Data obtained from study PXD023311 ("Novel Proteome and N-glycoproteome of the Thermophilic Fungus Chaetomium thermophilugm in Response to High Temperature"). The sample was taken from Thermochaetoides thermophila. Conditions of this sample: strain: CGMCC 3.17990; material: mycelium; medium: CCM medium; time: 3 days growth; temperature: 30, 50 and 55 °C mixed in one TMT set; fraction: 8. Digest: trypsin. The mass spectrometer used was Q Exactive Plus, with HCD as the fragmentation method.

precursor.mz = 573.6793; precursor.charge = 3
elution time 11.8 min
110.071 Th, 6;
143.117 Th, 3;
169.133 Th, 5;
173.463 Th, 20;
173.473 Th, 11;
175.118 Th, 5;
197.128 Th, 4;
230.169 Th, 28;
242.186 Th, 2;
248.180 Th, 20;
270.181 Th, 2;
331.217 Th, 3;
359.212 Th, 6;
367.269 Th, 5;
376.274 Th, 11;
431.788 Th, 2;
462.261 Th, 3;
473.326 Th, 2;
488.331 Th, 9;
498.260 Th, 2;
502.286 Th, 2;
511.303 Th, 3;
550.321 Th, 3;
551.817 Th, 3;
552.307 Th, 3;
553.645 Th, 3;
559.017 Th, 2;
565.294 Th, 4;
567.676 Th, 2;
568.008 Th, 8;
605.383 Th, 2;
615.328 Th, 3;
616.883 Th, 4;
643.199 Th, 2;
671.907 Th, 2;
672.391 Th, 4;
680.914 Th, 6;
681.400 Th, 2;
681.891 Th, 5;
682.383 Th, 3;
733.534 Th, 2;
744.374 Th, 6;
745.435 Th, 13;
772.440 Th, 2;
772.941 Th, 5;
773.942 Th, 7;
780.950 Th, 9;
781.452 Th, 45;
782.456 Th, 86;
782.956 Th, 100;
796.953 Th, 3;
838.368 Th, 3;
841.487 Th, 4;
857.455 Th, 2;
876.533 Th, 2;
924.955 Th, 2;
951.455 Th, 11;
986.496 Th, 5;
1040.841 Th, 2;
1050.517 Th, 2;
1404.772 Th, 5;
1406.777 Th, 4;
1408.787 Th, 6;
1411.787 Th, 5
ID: (+229.16)-EQQELEK(+229.16)K(+229.16) (confidence 90%)
Mass error: -1.3 ppm | Explained intensity: 19% | Bonds covered: 7 of 7 | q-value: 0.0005 | Stretches of unproven order: none
Ion assignments: 230.17 is intact tag | 331.22 is a1 | 359.21 is b1 | 367.27 is y2++ | 376.27 is y1 | 431.79 is y3++ | 488.33 is y4++ | 567.68 is prec-H2O+++ | 568.01 is prec-NH3+++ | 615.33 is b3 | 616.88 is y6++ | 671.91 is y7-H2O++ | 680.91 is y7++ | 733.53 is y2 | 744.37 is b4 | 857.46 is b5 | 986.50 is b6